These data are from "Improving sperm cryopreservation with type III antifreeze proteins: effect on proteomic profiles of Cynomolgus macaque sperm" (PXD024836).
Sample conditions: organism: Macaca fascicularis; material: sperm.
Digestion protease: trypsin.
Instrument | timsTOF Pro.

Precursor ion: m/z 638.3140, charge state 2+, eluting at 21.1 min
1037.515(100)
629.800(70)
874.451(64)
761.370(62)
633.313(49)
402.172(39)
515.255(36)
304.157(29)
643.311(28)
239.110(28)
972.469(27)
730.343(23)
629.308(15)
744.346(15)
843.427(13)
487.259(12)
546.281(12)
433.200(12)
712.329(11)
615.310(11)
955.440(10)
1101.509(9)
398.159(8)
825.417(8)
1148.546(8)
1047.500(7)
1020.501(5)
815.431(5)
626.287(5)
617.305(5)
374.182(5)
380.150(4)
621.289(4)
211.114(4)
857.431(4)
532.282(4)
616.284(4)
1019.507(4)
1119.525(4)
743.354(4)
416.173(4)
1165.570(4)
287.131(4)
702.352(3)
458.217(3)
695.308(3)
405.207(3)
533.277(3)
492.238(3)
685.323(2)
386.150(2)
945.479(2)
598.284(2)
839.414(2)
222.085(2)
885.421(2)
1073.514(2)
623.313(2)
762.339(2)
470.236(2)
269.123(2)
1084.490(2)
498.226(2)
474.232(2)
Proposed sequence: not identified